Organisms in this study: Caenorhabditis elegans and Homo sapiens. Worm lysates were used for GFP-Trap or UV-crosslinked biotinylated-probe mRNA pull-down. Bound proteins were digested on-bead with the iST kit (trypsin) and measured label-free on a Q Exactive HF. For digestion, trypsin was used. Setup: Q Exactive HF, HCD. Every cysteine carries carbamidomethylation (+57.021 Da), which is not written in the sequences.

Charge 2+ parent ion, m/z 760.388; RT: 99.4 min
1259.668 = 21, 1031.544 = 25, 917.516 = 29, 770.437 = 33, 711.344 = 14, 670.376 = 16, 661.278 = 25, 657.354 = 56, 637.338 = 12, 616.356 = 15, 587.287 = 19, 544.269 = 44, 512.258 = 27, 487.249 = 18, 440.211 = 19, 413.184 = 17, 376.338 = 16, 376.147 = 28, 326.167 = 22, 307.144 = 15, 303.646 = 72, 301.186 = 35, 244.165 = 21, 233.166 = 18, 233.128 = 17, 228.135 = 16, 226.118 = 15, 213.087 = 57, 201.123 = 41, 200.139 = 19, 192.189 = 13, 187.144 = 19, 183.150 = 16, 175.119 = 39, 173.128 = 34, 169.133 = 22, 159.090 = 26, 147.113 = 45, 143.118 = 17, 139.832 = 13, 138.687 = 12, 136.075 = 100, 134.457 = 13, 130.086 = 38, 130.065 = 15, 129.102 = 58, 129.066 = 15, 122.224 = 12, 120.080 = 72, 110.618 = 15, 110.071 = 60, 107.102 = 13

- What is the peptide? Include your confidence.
  YPDLNFIIGGEGPK 99%

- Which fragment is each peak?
  120.080,immonium F
129.102,y1-H2O
130.086,y1-NH3
136.075,immonium Y
147.113,y1
200.139,internal-LN-CO
213.087,internal-PD
228.135,internal-LN
233.128,a2
244.165,y2
301.186,y3
326.167,internal-PDL
376.147,b3
440.211,internal-PDLN
487.249,y5
544.269,y6
657.354,y7
770.437,y8
917.516,y9
1031.544,y10
1259.668,y12

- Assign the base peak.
  The ion immonium Y accounts for m/z 136.075: the immonium ion of tyrosine.